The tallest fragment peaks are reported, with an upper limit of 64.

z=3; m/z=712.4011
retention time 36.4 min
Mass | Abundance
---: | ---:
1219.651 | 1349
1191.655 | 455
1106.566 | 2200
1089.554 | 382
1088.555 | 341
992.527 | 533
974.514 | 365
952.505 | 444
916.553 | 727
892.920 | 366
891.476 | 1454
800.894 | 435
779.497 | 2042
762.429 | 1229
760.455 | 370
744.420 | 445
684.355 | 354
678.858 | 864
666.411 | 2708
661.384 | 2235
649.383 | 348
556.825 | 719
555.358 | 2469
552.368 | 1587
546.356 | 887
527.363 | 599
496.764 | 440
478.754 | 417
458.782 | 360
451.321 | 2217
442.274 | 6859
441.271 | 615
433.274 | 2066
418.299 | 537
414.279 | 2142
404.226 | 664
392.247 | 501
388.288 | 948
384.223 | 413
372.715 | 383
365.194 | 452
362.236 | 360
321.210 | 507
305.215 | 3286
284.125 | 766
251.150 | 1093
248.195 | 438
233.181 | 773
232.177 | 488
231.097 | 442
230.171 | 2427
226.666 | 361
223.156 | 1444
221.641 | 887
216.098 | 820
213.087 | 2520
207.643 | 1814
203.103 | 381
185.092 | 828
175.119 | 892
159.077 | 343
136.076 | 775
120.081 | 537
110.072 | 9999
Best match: (tmtpro)-QLDTETNLHLNTK(tmtpro)
Chance of being right: 0.99
Competing matches: -
Chemical formula: C80[13C]14H157N21[15N]4O30
Intensity explained: 59%
Backbone bonds with an ion: 12 of 12
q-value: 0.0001
From protein: Nucleoprotein TPR (TPR, P12270)
Protein positions: 879-891
Protein's organism: Homo sapiens
Observed mass: 2134.181 Da
Order not fixed by the main ion series: none
Annotated peaks: 110.072 immonium H; 203.103 internal-TE-CO; 213.087 internal-TE-H2O; 216.098 internal-TN; 223.156 internal-LH-CO; 231.097 internal-TE; 251.150 internal-LH; 305.215 tag ion; 365.194 internal-NLH; 433.274 b1; 451.321 y1; 458.782 y5^2+; 546.356 b2; 552.368 y2; 649.383 y3-NH3; 661.384 b3; 666.411 y3; 678.858 b9^2+; 744.420 b4-H2O; 762.429 b4; 779.497 y4; 891.476 b5; 916.553 y5; 974.514 b6-H2O; 992.527 b6; 1088.555 b7-H2O; 1089.554 b7-H2O iso1; 1106.566 b7; 1191.655 a8; 1219.651 b8

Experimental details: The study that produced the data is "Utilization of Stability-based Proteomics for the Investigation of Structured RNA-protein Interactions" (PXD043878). Taxonomy: Homo sapiens. Experimental condition: strain: LNCaP; material: nuclear lysate. Enzyme used for proteolysis: trypsin. Acquisition: HCD on Orbitrap Exploris 480.